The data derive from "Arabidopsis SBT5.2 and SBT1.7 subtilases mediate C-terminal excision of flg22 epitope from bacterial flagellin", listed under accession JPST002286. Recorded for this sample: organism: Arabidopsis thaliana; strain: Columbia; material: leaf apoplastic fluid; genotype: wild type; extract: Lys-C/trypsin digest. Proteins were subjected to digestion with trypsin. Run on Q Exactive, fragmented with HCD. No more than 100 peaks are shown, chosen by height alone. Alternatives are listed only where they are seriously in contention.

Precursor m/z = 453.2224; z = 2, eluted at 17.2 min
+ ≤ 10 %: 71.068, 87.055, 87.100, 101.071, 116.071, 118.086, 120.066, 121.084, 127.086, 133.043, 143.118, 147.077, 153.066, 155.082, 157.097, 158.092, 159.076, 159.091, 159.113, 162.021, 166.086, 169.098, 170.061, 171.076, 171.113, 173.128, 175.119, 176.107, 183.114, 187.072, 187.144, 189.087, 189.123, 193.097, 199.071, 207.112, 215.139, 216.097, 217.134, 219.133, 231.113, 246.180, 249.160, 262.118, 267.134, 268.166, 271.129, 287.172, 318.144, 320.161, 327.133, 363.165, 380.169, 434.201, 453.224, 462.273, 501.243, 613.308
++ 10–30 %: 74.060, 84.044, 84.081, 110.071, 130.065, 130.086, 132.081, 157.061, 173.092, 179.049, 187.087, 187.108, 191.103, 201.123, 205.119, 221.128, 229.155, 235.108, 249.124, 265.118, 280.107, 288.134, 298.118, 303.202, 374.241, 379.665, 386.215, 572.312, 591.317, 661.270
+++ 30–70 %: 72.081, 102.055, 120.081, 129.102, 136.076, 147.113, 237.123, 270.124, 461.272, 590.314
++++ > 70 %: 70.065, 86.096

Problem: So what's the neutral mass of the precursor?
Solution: That works out to 904.430 Da: (m/z − 1.00728) × 2.

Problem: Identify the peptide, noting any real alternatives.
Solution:
- EWESAGVK | near certain, 99%

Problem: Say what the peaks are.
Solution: 72.08 is imm. V, 84.04 is imm. E-H2O, 84.08 is imm. K-NH3, 102.06 is a1, 129.10 is y1-H2O, 130.09 is y1-NH3, 147.11 is y1, 159.09 is imm. W, 216.10 is int SAG, 229.16 is y2-NH3, 246.18 is y2, 288.13 is a2, 298.12 is b2-H2O, 303.20 is y3, 374.24 is y4, 453.22 is prec²⁺, 461.27 is y5, 462.27 is y5 M+1, 590.31 is y6, 591.32 is y6 M+1

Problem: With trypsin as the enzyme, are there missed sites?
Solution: Missed cleavages: none.

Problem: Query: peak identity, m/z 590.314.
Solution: m/z 590.314 is due to y6, that is, the last 6 residues (ESAGVK), charge 1+.

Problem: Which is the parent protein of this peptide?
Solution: F9L1.8 protein (FNRL, Q9XI55, Arabidopsis thaliana), residues 221 to 228.

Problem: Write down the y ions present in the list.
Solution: y1, y2, y3, y4, y5 and y6.